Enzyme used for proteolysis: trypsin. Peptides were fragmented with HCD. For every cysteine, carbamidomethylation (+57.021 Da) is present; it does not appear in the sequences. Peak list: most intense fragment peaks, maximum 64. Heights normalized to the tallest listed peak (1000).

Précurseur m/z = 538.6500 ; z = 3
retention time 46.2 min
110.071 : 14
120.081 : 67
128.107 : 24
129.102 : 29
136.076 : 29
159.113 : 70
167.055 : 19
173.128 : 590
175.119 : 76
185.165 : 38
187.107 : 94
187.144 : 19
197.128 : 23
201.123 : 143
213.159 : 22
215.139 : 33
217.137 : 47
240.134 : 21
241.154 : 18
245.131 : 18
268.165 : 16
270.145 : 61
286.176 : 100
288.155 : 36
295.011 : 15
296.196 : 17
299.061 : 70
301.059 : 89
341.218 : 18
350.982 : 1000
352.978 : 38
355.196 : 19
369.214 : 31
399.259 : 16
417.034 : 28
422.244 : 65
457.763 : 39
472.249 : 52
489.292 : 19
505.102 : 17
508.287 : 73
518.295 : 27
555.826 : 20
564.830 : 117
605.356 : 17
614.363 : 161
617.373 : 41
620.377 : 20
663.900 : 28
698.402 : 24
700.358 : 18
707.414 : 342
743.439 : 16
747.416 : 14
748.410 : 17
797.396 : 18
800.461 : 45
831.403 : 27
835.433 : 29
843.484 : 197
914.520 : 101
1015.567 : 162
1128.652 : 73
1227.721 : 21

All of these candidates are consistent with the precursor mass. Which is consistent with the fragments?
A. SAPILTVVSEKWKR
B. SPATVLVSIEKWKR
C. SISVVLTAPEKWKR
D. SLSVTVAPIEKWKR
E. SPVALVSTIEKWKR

C, peptide SISVVLTAPEKWKR. Ion types: b and y; matched: 3 for A, 2 for B, 16 for C, 8 for D and 3 for E.

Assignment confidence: 99%
Labelled peaks: 159.113 is int. SV-CO; 173.128 is a2+; 175.119 is y1+; 185.165 is int. VL-CO; 187.107 is int. SV; 187.144 is int. LT-CO; 197.128 is int. LT-H2O; 201.123 is b2+; 213.159 is int. VL; 215.139 is int. LT; 268.165 is int. SVV-H2O; 270.145 is b3-H2O+; 286.176 is int. SVV; 288.155 is b3+; 355.196 is int. PEK; 369.214 is b4-H2O+; 399.259 is int. ISVV; 422.244 is y6++; 457.763 is y7++; 489.292 is y3+; 508.287 is y8++; 555.826 is y9-H2O++; 564.830 is y9++; 605.356 is y10-H2O++; 614.363 is y10++; 663.900 is y11++; 698.402 is y12-H2O++; 707.414 is y12++; 843.484 is y6+; 914.520 is y7+; 1015.567 is y8+; 1128.652 is y9+; 1227.721 is y10+